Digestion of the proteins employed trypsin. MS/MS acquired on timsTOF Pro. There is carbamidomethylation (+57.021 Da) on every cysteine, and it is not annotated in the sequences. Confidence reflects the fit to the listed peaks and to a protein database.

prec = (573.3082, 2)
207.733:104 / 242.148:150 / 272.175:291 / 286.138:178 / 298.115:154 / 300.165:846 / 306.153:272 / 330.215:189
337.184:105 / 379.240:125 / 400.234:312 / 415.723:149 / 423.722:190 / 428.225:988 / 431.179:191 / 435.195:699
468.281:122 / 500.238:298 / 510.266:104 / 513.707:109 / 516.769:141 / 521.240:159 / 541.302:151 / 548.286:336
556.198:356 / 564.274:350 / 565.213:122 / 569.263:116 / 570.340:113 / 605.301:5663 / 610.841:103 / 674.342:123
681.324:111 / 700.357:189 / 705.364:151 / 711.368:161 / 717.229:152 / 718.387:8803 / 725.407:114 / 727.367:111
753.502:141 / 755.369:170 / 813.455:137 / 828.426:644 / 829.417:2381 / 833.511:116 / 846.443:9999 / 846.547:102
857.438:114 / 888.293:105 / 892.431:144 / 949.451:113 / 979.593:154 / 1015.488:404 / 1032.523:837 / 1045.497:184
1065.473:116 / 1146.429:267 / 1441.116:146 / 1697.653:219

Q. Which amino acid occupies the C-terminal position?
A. Arginine, i.e. R.

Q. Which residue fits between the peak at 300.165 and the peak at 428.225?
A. Taking the difference yields 128.060, in agreement with glutamine (Q), residue mass 128.059.

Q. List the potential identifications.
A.
- LWQLGIEMR - almost certain

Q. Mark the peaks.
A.
846.44,y7
718.39,y6
605.30,y5
829.42,y7-NH3
428.23,b3
300.17,b2
1032.52,y8
435.20,y3
828.43,y7-H2O
1015.49,y8-NH3
548.29,y4
400.23,a3
272.18,a2
306.15,y2
423.72,y7²⁺
541.30,b4
242.15,QL internal
516.77,y8²⁺

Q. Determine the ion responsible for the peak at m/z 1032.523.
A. The annotation at m/z 1032.523 is y8, which stands for the last 8 residues (WQLGIEMR), charge 1+.

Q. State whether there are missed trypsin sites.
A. Missed sites: 0.

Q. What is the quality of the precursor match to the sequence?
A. Computed m/z 573.3104, giving -3.9 ppm error.